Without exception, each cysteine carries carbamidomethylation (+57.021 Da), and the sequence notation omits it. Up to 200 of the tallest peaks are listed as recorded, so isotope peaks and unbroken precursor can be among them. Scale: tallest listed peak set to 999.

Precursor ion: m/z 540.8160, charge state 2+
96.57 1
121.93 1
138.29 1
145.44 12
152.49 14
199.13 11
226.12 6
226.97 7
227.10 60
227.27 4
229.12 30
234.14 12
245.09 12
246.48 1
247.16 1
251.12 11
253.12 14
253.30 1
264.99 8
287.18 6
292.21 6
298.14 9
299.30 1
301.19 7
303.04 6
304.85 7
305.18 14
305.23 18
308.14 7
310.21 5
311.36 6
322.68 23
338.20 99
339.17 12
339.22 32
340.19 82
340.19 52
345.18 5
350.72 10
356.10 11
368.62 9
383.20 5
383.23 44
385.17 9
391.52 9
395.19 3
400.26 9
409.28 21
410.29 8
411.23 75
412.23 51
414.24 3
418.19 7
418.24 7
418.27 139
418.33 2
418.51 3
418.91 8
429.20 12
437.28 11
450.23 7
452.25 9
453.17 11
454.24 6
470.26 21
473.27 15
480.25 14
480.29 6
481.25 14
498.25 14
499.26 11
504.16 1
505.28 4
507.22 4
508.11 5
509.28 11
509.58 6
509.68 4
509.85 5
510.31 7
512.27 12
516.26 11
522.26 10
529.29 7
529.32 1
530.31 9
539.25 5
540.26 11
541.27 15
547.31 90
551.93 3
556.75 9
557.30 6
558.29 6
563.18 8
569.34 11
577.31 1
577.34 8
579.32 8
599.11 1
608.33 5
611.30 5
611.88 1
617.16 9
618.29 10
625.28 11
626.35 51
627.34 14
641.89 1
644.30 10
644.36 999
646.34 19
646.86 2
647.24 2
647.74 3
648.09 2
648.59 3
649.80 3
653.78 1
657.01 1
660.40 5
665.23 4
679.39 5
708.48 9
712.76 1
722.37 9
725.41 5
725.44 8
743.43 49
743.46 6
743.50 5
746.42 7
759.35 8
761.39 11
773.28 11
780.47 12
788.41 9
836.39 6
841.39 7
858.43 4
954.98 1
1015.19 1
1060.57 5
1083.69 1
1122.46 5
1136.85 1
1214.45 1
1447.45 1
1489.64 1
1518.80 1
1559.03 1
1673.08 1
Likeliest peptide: [Gln->pyro-Glu]-QLLVPELASK [very strong]
Modifications: cyclisation to pyroglutamate on the N-terminus
Calculated mass: 1079.6227 Da
Mass error: -4.8 ppm
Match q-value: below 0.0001
From protein: Triacylglycerol lipase ptl2 (ptl2, O14115)
Protein positions: 303-312
Protein's organism: Schizosaccharomyces pombe
Precursor neutral mass: 1079.617 Da
Residues whose order the peaks leave open: Q1-L3, S9-K10
Ion assignments: y2 (234.14) | y3 (305.18) | y4 (418.27) | y5 (547.31) | y6 (644.36) | y6++ (322.68) | y7 (743.43) | b3 (338.20) | b4 (437.28) | y3-H2O (287.18) | y4-H2O (400.26) | y5-H2O (529.29) | y6-H2O (626.35) | y6-NH3 (627.34) | y7-H2O (725.41) | b6-NH3 (646.34) | a3 (310.21) | a4 (409.28) | int PE (227.10) | int PEL (340.19) | int PELA (411.23) | a4 iso1 (410.29)

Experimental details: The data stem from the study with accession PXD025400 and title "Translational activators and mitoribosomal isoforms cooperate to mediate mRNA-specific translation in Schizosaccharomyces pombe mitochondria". Source organism: Schizosaccharomyces pombe 927. Protease: trypsin. Instrument for these spectra: timsTOF Pro.